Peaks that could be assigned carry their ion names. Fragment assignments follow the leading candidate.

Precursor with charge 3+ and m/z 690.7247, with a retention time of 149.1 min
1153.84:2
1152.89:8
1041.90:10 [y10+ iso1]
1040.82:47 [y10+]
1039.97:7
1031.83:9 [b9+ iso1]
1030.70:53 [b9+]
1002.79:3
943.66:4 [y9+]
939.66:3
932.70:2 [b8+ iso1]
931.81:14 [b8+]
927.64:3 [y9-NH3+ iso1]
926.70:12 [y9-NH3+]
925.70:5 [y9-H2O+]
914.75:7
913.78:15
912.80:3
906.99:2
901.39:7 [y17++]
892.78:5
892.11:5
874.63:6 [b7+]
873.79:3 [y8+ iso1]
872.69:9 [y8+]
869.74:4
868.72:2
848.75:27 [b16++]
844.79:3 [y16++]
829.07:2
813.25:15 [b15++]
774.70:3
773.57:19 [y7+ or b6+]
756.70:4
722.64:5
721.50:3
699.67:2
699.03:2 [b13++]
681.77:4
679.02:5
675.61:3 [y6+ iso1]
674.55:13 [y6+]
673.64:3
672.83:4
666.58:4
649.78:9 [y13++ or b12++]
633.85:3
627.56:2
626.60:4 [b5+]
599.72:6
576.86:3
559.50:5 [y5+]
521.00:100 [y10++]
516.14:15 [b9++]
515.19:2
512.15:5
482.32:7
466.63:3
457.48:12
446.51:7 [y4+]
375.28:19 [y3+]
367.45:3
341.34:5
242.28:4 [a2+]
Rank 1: [+57.0215]-VILQDFTGVPAVVDLASLR
How sure: moderate, 70%
Could also be: none close

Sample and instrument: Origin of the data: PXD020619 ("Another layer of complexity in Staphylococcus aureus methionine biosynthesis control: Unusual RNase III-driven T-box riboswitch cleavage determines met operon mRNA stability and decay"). The origin of the sample is Staphylococcus aureus subsp. aureus str. Newman. Proteolysis: trypsin. MS2 fragmentation method: CID. Fragment m/z values are accurate only to about 0.5.